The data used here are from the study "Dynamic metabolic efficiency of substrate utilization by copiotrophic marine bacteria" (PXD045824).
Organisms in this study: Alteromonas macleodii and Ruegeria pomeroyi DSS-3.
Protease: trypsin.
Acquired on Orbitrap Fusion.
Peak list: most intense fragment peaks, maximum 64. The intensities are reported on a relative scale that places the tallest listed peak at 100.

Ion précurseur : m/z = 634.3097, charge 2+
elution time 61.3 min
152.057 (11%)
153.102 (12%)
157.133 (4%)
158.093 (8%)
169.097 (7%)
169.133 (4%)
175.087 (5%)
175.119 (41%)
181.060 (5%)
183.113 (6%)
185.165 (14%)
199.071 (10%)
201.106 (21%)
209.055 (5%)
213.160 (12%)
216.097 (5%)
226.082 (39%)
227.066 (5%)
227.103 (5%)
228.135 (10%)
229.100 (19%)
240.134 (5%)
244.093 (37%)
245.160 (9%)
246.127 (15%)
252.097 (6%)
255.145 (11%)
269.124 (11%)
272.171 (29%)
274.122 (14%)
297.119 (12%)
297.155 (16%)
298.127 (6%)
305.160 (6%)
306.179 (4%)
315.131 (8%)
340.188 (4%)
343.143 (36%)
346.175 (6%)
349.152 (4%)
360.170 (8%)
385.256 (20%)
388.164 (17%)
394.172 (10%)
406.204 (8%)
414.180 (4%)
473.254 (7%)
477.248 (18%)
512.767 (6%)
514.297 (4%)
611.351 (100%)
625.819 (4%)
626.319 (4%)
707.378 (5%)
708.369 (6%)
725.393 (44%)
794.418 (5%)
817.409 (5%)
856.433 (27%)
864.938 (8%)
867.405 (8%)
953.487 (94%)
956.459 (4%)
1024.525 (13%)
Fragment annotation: y1 (175.12); y2 (272.17); y3 (385.26); y4 (514.30); y5 (611.35); y5^2 (306.18); y6 (725.39); y7 (856.43); y8 (953.49); y8^2 (477.25); y9 (1024.53); y9^2 (512.77); b2 (244.09); b3 (315.13); y1-NH3 (158.09); y2-NH3 (255.15); y6-H2O (707.38); y6-NH3 (708.37); b2-H2O (226.08); b2-NH3 (227.07); b3-H2O (297.12); b4-H2O (394.17); a2 (216.10); internal AP (169.10); internal PM-CO (201.11); internal PE (227.10); internal PM (229.10); internal PEL (340.19); internal PMN (343.14); internal NAPM (414.18)
ID: ENAPMNPELPR, 99%
Mods: none
Mass error: +1.7 ppm
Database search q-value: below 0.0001
Neutral mass: 1266.605 Da
Order not fixed by the main ion series: E1-N2